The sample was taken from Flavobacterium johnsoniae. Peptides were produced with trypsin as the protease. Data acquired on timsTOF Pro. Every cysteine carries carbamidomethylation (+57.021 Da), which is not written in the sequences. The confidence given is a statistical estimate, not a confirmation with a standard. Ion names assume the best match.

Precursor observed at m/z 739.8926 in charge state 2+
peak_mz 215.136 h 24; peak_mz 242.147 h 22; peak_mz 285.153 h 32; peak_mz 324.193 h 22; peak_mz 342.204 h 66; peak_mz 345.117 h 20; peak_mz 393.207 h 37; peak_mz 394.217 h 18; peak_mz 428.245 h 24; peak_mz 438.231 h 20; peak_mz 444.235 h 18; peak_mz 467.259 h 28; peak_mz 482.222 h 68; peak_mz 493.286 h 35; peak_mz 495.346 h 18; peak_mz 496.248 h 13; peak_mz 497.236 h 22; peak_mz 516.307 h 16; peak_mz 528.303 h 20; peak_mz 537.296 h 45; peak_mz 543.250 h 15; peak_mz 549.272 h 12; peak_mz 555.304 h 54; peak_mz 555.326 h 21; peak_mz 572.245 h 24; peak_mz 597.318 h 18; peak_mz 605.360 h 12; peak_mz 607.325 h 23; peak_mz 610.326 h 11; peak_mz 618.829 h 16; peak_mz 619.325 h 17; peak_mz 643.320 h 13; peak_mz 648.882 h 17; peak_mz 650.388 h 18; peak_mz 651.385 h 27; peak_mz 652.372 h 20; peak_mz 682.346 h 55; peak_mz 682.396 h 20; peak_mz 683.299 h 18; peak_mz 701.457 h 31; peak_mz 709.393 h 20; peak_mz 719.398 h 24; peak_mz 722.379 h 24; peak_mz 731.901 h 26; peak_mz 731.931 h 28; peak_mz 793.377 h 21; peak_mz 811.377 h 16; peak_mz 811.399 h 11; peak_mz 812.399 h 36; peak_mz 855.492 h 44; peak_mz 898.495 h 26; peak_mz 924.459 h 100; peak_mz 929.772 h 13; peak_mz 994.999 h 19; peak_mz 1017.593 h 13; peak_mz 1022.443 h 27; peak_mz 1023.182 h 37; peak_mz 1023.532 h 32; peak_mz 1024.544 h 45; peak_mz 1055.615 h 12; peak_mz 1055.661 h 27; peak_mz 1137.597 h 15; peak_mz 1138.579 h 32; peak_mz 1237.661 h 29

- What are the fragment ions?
  y4+ at 482.222, y6+ +SL at 682.346, y7+ +E at 811.377, y8+ +I at 924.459, y9+ +V at 1023.532, y10+ +N at 1137.597, y11++ +V at 618.829, b3+ +EIV at 342.204, b5+ +NV at 555.304, y7-H2O+ at 793.377, y11-NH3++ at 610.326, b3-H2O+ at 324.193, b4-H2O+ at 438.231, b5-H2O+ at 537.296, b6-H2O+ at 650.388, a2+ at 215.136, y11++ M+1 at 619.325

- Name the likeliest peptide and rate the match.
  EIVNVIESLGYDK (confidence 0.99)

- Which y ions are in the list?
  y4, y6, y7, y8, y9, y10 and y11.

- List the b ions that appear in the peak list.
  b3 and b5.

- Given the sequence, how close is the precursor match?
  Expected m/z 739.8905; deviation +2.9 ppm.